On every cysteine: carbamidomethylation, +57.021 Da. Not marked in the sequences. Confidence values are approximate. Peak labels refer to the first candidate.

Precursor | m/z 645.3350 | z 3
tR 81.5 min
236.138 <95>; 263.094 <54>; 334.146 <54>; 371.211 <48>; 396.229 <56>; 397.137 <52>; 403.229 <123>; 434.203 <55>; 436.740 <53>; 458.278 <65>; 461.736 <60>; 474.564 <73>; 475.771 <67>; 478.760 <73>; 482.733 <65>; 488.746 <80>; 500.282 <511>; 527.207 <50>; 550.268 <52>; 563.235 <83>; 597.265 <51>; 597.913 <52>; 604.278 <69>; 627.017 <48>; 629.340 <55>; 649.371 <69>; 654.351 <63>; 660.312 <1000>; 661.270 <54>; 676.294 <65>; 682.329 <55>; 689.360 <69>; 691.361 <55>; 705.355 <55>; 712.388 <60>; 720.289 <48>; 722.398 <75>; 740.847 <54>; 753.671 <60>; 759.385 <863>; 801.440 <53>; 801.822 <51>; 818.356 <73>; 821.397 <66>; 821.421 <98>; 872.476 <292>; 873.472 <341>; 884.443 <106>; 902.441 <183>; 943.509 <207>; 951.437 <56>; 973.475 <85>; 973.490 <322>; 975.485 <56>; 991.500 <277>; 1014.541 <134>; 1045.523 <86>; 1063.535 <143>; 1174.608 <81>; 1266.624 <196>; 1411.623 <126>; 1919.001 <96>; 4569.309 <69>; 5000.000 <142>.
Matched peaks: 403.229 [y3 +VER], 500.282 [y4 +P], 660.312 [y5 +C], 759.385 [y6 +V], 872.476 [y7 +I], 436.740 [y7²⁺], 943.509 [y8 +A], 1014.541 [y9 +A], 691.361 [b6], 991.500 [b10], 902.441 [b9-H2O], 973.475 [b10-H2O]
Candidate peptides:
1. LLEMFGAGTAAIVCPVER [high]
Chemical formula: C85H140N22O25S2
Precursor error: +1.6 ppm
Explained intensity: 47%
Precursor neutral mass: 1932.983 Da
Order taken from the database: L1-G6, A7-T9, V16-R18

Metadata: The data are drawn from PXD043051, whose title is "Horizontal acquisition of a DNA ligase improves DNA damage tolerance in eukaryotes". Species: Adineta vaga. Conditions of this sample: material: whole animal soluble protein extract. Proteolysis was carried out with trypsin. Recorded on timsTOF Pro.